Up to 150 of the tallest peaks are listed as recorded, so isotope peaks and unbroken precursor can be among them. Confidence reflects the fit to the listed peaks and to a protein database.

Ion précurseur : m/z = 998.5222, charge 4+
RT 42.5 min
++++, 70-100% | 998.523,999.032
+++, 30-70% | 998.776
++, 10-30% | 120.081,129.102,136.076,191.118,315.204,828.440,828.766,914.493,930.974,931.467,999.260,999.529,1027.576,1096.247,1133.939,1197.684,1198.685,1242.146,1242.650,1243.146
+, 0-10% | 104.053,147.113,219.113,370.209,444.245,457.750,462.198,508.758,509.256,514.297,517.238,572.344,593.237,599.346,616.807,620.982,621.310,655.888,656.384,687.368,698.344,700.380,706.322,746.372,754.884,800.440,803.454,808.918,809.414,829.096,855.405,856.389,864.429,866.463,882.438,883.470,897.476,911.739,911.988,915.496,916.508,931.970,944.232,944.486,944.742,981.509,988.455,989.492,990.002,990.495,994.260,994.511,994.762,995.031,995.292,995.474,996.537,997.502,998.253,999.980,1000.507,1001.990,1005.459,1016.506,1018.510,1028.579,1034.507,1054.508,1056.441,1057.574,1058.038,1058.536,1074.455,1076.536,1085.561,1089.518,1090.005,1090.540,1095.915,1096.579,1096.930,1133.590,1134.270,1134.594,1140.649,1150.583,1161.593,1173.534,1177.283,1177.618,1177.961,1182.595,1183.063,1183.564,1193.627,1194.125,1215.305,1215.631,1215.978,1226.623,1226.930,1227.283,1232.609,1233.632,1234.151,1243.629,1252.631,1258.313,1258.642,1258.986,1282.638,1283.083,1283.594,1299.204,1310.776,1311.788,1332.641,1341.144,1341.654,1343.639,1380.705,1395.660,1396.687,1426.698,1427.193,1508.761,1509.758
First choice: AFENMLNNAKVYLPSGKDAEGNMSVLGILNLDKEPAK
Probability: 90%
Modified residues: none
Molecular formula: C175H284N46O56S2
Share of listed intensity explained: 48%
Bonds covered: 21 of 36
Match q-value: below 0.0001
Stretches of unproven order: A1-F2, N7-A9, K10-V11, S15-V25, P35-A36
What each peak is: y1 = 147.113; y3 = 315.204; y4 = 444.245; y5 = 572.344; y6 = 687.368; y7 = 800.440; y8 = 914.493; y8^2 = 457.750; y9 = 1027.576; y9^2 = 514.297; y10 = 1140.649; y11 = 1197.684; y11^2 = 599.346; y12 = 1310.776; y12^2 = 655.888; y23^2 = 1193.627; y24^2 = 1242.146; y24^3 = 828.440; y31^3 = 1095.915; y32^3 = 1133.590; y33^3 = 1177.283; y34^3 = 1215.305; y35^3 = 1258.313; b2 = 219.113; b4 = 462.198; b5 = 593.237; b6 = 706.322; b9 = 1005.459; b11 = 1232.609; b11^2 = 616.807; b12 = 1395.660; b12^2 = 698.344; b13 = 1508.761; b13^2 = 754.884; b25^2 = 1341.144; y1-18 = 129.102; y8-17 = 897.476; y24-17^2 = 1233.632; b13-17^2 = 746.372; b17-17^2 = 930.974; b24-17^2 = 1283.083; b25-17^2 = 1332.641; a2 = 191.118; p-17^4 = 994.260; PSGK internal = 370.209; M immonium = 104.053; F immonium = 120.081; Y immonium = 136.076; y12^2 13C = 656.384; y24^3 13C = 828.766; y24^3 13C2 = 829.096; y8 13C = 915.496; b17-17^2 13C = 931.467; b17-17^2 13C2 = 931.970; p-17^4 13C = 994.511; p-17^4 13C2 = 994.762; y9 13C = 1028.579; y31^3 13C = 1096.247; y31^3 13C2 = 1096.579; y33^3 13C = 1177.618; y33^3 13C2 = 1177.961; y23^2 13C = 1194.125; y11 13C = 1198.685; y34^3 13C = 1215.631; y24^2 13C = 1242.650; y24^2 13C2 = 1243.146; y35^3 13C = 1258.642; y35^3 13C2 = 1258.986; b24-17^2 13C = 1283.594; y12 13C = 1311.788; b25^2 13C = 1341.654; b13 13C = 1509.758

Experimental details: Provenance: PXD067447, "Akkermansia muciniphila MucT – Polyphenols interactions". Organism of origin: Akkermansia muciniphila ATCC BAA-835. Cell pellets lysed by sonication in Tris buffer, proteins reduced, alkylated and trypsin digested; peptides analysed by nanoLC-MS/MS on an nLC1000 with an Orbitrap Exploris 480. Sample conditions: strain: MucT (ATCC BAA-835); material: cells; medium: basal medium; treatment: vehicle control; time: 21 h. Digest: trypsin. Precursors were fragmented using HCD; instrument: Orbitrap Exploris 480.